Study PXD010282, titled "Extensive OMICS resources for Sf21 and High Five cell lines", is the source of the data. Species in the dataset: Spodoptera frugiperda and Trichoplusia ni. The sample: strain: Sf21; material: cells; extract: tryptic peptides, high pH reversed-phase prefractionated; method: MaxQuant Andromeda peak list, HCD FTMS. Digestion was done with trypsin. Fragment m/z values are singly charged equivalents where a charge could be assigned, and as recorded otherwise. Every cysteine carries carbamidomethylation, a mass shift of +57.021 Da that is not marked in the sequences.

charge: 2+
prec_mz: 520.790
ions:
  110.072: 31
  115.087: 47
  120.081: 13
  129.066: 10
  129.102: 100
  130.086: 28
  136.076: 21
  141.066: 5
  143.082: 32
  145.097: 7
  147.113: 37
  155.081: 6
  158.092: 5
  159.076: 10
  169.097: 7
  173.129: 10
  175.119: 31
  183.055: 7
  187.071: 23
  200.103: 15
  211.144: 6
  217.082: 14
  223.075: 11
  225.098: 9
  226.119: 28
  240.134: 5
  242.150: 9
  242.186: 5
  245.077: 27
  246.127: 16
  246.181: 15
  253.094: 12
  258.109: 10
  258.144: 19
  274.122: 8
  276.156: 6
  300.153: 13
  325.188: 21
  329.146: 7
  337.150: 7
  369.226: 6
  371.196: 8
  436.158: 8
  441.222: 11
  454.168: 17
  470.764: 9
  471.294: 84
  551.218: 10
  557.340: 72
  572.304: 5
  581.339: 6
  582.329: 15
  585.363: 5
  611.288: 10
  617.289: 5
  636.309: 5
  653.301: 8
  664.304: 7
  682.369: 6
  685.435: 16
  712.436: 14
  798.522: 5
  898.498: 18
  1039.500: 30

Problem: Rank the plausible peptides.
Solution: {"AAGELQPQVK": "secure"}

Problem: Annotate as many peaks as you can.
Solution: 129.10 y1-H2O, 471.29 y4, 115.09 a2, 147.11 y1, 143.08 b2, 130.09 y1-NH3, 325.19 int. PQV, 898.50 y8, 200.10 b3, 246.18 y2, 582.33 y5-NH3, 712.44 y6, 300.15 int. GEL, 258.11 int. AGE, 329.15 b4

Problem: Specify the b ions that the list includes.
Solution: b2, b3 and b4.

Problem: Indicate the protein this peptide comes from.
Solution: Phosphotriesterase-related protein (SFRICE_006149, A0A2H1W371, Spodoptera frugiperda), residues 187 to 196 (not unique: other genes encoding it, 1).

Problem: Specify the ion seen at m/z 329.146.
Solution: The peak at m/z 329.146 comes from b4, that is, the first 4 residues (AAGE), charge 1+.